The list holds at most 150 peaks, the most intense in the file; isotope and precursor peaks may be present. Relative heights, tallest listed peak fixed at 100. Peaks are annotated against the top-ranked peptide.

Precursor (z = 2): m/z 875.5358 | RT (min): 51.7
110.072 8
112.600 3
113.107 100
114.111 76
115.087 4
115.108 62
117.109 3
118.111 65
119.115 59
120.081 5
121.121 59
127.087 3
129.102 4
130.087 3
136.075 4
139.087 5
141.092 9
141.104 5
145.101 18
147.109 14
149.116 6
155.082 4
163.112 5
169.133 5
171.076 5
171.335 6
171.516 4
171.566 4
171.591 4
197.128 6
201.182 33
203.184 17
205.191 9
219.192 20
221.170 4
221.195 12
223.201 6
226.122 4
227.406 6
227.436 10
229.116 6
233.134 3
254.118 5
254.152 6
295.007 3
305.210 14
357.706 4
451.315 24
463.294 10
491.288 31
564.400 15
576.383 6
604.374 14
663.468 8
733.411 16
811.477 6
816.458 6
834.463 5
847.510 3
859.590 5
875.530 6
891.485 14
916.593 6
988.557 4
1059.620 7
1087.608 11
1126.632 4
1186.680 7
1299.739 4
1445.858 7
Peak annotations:
reporter ion	113.107
reporter ion	114.111
reporter ion	115.108
reporter ion	117.109
reporter ion	118.111
reporter ion	119.115
reporter ion	121.121
cleaved tag	305.210
y1	451.315
a1	463.294
b1	491.288
y2	564.400
a2	576.383
b2	604.374
y3	663.468
b3	733.411
b4-H2O	816.458
b4	834.463
y5	859.590
b5	891.485
b7	1087.608
b8	1186.680
b9	1299.739
Matches: {"[+304.2054]-WLETGPVVLK[+304.2054]": 0.99}
Modifications: an iTRAQ 8-plex tag on the N-terminus and an iTRAQ 8-plex tag on K10
Elemental formula: C69[13C]14H136N18[15N]2O20
Precursor mass error: -4.6 ppm
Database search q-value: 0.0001
From protein: Inactive tyrosine-protein kinase 7 (PTK7, A0A452FAW0)
Protein positions: 123-132
Organism: Capra hircus
Observed mass: 1749.057 Da
Order not shown by the fragments: P6-V7

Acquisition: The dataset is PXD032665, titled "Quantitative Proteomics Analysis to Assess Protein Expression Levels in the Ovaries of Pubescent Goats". The sample originates from Capra hircus. Protein cleavage by trypsin. The peptides were measured on Q Exactive HF.